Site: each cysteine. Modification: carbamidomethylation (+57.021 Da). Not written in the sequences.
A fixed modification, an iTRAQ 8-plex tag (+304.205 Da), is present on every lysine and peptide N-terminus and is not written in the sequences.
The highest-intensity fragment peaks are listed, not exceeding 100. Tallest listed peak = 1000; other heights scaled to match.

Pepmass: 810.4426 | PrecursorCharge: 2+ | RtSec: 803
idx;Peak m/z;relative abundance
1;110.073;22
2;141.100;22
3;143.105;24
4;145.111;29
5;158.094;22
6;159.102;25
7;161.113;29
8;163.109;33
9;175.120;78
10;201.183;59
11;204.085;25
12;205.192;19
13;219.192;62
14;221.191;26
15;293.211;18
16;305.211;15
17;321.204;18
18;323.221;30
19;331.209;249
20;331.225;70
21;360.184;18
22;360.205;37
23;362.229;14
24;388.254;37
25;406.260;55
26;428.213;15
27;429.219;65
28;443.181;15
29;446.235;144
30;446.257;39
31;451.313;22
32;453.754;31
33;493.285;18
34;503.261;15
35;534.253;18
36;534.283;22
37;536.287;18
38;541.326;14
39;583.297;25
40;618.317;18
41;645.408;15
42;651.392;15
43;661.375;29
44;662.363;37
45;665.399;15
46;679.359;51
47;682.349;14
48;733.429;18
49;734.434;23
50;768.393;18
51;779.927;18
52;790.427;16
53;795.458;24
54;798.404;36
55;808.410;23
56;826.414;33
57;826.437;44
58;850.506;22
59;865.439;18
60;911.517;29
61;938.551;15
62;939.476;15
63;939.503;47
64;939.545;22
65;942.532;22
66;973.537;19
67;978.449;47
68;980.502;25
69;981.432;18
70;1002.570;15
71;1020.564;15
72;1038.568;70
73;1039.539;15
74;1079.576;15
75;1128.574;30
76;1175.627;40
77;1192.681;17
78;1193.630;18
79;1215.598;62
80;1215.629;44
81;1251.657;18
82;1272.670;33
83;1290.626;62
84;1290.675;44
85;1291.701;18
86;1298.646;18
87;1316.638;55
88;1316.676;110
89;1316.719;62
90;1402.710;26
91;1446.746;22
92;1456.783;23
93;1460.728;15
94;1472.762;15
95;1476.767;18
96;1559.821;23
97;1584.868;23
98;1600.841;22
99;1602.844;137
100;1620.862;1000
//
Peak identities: [(331.209, "y3"), (175.120, "y1"), (1038.568, "b7"), (406.260, "b1"), (679.359, "b4"), (939.503, "b6"), (1175.627, "b8"), (1272.670, "b9-NH3"), (826.414, "b5"), (808.410, "b5-H2O"), (110.073, "imm(H)"), (158.094, "y1-NH3"), (493.285, "b2"), (305.211, "whole tag"), (1020.564, "b7-H2O")]
Peptide matches:
1. TSGEFLVHNGVR (99%)
Formula: C64[13C]7H114N21[15N]O21 | Theoretical neutral mass: 1618.8734 Da | Mass error: -1.7 ppm | Matched intensity: 18% | Stretches of unproven order: G3-E4, G10-V11

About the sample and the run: This sample is of Arachis hypogaea origin. Conditions of this sample: run type: fraction series; material: shell; extract: high-pH reversed-phase peptide fraction; itraq channels: mixed treatment conditions. The digesting enzyme was trypsin. Acquisition instrument: TripleTOF 5600.